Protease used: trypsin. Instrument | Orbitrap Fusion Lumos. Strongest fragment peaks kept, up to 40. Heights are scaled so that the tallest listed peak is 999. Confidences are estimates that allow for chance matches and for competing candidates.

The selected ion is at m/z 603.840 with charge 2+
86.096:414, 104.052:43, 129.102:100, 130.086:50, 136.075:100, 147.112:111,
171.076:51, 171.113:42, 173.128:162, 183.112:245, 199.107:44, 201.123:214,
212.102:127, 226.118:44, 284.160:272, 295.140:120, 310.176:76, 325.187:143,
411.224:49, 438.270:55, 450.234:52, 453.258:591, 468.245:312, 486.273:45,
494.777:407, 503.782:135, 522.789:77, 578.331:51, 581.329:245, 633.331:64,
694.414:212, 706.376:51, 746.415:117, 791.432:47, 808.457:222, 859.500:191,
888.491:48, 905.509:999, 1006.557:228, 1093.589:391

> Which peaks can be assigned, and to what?
147.112 y1, 310.176 y2, 411.224 y3, 468.245 y4, 581.329 y5, 694.414 y6, 808.457 y7, 905.509 y8, 453.258 y8 2+, 1006.557 y9, 503.782 y9 2+, 1093.589 y10, 201.123 b2, 129.102 y1-H2O, 130.086 y1-NH3, 450.234 y4-H2O, 791.432 y7-NH3, 494.777 y9-H2O 2+, 183.112 b2-H2O, 284.160 b3-H2O, 173.128 a2, 171.113 internal LG, 199.107 internal TP, 212.102 internal PN, 325.187 internal PNL, 438.270 internal PNLL, 86.096 imm. L/I, 136.075 imm. Y

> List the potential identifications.
1) ISTPNLLGTYK (99%)

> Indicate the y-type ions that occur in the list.
y1, y2, y3, y4, y5, y6, y7, y8, y9 and y10.

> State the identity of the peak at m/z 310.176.
The peak at m/z 310.176 is assigned to y2, which represents the last 2 residues (YK), charge 1+.